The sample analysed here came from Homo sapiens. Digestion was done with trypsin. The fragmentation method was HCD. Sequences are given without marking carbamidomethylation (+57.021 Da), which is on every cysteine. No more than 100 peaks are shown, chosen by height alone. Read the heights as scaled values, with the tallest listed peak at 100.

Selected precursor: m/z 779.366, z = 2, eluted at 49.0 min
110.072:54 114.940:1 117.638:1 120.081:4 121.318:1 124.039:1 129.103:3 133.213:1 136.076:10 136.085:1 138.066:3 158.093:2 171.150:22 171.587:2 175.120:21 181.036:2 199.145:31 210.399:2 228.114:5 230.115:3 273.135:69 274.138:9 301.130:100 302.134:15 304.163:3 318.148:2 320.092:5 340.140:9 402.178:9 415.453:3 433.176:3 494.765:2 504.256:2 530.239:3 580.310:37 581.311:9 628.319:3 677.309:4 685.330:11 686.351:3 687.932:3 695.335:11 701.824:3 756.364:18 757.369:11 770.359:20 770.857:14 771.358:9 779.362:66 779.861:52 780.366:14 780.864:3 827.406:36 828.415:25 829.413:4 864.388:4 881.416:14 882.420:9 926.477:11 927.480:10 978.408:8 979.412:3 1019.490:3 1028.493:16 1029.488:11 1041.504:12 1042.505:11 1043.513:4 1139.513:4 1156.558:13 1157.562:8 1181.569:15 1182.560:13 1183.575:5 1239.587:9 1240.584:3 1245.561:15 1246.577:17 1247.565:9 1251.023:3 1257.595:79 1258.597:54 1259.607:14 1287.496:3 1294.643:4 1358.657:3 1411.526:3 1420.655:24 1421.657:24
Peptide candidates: {"HYTQFWN[+0.9840]YLER": 0.99}
Mods: deamidation on N7
Formula: C74H96N18O20
Theoretical neutral mass: 1556.7048 Da
Share of listed intensity explained: 70%
Backbone bonds with an ion: 9 of 10
Species: Homo sapiens
Annotation: 175.120 y(1) +R, 304.163 y(2) +E, 580.310 y(4) +YL, 695.335 y(5) +N[+0.9840], 881.416 y(6) +W, 1028.493 y(7) +F, 1156.558 y(8) +Q, 1257.595 y(9) +T, 1420.655 y(10) +Y, 301.130 b(2) +HY, 402.178 b(3) +T, 530.239 b(4) +Q, 677.309 b(5) +F, 978.408 b(7) +WN[+0.9840], 158.093 y(1)-NH3, 864.388 y(6)-NH3, 1139.513 y(8)-NH3, 1239.587 y(9)-H2O, 701.824 y(10)-H2O 2+, 273.135 a(2), 770.359 parent-H2O 2+, 779.362 parent 2+, 230.115 internal TQ, 110.072 imm H, 120.081 imm F, 136.076 imm Y, 274.138 a(2) isotope, 302.134 b(2) isotope, 581.311 y(4) isotope, 770.857 parent-H2O 2+ isotope, 771.358 parent-H2O 2+ 2nd isotope, 779.861 parent 2+ isotope, 780.366 parent 2+ 2nd isotope, 780.864 parent 2+ 3rd isotope, 882.420 y(6) isotope, 979.412 b(7) isotope, 1029.488 y(7) isotope, 1157.562 y(8) isotope, 1240.584 y(9)-H2O isotope, 1258.597 y(9) isotope, 1259.607 y(9) 2nd isotope, 1421.657 y(10) isotope